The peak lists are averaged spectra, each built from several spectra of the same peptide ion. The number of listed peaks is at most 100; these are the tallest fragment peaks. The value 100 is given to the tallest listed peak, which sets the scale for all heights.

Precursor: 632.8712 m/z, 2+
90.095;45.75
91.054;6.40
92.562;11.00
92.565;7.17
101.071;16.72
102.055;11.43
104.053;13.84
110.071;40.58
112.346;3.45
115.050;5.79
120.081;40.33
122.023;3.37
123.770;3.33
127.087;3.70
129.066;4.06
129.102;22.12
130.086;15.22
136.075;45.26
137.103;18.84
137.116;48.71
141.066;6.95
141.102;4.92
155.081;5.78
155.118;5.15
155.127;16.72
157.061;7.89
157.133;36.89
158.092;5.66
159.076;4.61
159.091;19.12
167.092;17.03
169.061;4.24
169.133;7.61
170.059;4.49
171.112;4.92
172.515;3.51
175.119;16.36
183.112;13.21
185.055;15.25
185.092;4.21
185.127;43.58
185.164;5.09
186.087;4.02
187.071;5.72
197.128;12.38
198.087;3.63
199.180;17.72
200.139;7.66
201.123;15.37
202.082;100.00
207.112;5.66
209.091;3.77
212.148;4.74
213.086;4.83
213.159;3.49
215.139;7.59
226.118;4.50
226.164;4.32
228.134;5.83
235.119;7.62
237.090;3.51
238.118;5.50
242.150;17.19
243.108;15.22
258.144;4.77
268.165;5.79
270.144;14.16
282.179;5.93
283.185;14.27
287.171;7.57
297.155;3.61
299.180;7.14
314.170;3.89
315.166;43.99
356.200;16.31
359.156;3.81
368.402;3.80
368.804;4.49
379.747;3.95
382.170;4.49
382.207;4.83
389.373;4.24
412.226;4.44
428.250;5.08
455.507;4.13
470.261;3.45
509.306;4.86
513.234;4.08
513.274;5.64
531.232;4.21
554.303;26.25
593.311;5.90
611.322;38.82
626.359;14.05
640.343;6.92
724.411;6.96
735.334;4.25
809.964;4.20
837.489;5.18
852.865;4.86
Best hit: SNILLIGPTGSGK(+8) (99%)
Theoretical neutral mass: 1263.7278 Da; Share of listed intensity explained: 30%; Protein match: ATP-dependent Clp protease ATP-binding subunit ClpX (clpX, P0A6H1); Species: Escherichia coli
What each peak is: 137.116 is y1-H2O+, 155.127 is y1+, 185.055 is b2-NH3+, 202.082 is b2+, 212.148 is y2+, 268.165 is IGP internal, 287.171 is a3+, 297.155 is b3-H2O+, 299.180 is y3+, 315.166 is b3+, 356.200 is y4+, 428.250 is b4+, 554.303 is y6+, 593.311 is y7-H2O+, 611.322 is y7+, 724.411 is y8+, 837.489 is y9+

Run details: Biological source: Escherichia coli. Fragmented using HCD.